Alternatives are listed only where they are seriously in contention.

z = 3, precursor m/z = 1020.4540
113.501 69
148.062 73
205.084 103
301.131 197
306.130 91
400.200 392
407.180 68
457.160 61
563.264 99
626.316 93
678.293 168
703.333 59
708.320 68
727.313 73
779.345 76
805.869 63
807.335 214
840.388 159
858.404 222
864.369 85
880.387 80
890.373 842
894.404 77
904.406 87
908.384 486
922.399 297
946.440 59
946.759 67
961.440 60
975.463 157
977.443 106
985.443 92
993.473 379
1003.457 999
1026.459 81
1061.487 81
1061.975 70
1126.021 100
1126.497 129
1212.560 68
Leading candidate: DDEPVADKDEKPEAAPVDEAETATETTGE
Confidence: 0.90
Modifications: none
Calculated monoisotopic mass: 3058.3262 Da
Share of listed intensity explained: 9%
Bonds covered: 8 of 28
Protein: Small ribosomal subunit protein uS2 (rpsB, A0A4P6HGZ6)
Residues: 230-258
Measured neutral mass: 3058.340 Da
Peak labels: 148.06 y(1), 205.08 y(2), 306.13 y(3), 407.18 y(4), 457.16 b(4), 805.87 b(15)++, 961.44 b(18)++, 1061.49 b(20)++

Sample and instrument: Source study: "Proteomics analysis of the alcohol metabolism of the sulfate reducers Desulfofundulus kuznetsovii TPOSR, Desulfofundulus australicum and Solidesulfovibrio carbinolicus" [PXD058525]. Conditions of this sample: material: cells; genotype: wild type; treatment: electron donor: methanol; dose: 20 mM; medium: sulfate basal medium with cobalt and vitamin B12; time: mid-exponential phase. Protease used: trypsin. MS instrument: Orbitrap Exploris 480 | fragmentation: HCD.